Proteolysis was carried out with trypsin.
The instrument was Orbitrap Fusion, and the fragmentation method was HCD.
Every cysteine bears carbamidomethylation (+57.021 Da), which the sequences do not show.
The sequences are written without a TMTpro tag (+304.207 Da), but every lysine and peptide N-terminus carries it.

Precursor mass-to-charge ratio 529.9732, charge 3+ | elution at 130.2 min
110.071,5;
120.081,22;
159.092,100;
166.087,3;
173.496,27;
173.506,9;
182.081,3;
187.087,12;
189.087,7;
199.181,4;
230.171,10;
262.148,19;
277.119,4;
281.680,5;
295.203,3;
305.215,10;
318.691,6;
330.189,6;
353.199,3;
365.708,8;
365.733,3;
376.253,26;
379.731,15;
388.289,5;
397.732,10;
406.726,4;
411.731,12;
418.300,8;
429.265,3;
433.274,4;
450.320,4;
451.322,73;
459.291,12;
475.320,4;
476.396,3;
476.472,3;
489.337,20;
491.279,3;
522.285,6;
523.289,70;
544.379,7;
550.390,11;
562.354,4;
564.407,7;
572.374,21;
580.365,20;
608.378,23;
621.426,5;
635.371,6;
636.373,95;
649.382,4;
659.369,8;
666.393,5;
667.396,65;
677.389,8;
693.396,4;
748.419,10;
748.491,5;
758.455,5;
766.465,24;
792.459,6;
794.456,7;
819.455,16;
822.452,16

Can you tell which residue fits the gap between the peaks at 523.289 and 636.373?
Between the peaks lies a gap of 113.084, matching leucine or isoleucine (L/I), for which the residue mass is 113.084.

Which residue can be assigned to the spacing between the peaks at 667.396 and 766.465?
Observed difference: 99.069. Matching residue: valine (V). Residue mass: 99.068.

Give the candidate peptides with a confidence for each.
AM[+15.9949]LWVSEK
How sure: 0.99

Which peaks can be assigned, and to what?
mz,ion
451.322,y1
580.365,y2
667.396,y3
766.465,y4
376.253,b1
523.289,b2
636.373,b3
822.452,b4
562.354,y2-18
281.680,y2-18^2
649.382,y3-18
459.291,b2-64
572.374,b3-64
758.455,b4-64
608.378,a3
794.456,precursor^2
159.092,immonium W
305.215,cleaved tag

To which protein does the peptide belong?
ATP-dependent 6-phosphofructokinase, liver type (Pfkl, P12382), residues 682 to 689.

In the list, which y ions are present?
y1, y2, y3 and y4.

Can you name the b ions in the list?
b1, b2, b3 and b4.